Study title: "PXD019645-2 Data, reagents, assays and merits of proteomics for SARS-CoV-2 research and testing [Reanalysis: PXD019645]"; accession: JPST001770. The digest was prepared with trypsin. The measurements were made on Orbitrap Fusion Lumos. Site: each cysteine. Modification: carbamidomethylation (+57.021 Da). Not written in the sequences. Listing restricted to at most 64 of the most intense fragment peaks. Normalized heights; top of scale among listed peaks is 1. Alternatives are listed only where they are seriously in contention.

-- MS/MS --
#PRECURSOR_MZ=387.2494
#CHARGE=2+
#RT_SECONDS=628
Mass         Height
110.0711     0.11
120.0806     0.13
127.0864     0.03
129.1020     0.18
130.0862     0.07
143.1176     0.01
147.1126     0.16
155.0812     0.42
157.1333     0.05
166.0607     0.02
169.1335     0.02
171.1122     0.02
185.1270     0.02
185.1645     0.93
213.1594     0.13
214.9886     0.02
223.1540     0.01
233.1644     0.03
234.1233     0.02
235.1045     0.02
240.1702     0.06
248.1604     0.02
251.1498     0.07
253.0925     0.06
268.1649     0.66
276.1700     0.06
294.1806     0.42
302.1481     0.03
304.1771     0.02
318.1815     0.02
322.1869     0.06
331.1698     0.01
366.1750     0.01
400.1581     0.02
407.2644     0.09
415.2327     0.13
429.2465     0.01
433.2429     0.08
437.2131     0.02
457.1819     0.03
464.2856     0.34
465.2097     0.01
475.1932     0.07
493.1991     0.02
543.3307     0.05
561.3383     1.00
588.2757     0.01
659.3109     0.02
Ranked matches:
1. LVPGLFK (prob. 99%)
Calculated mass: 772.4847 Da
Error: -0.6 ppm
Backbone bonds with an ion: 5 of 6
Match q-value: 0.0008
Precursor neutral mass: 772.484 Da
Fragment assignments:
Imm-F	120.08
internal-PG-28	127.09
y1-18	129.10
y1-17	130.09
internal-GL-28	143.12
y1	147.11
internal-PG	155.08
internal-GL	171.11
a2	185.16
b2	213.16
internal-PGL	268.16
y2-18	276.17
y2	294.18
internal-GLF	318.18
y3	407.26
internal-PGLF	415.23
y4	464.29
y5	561.34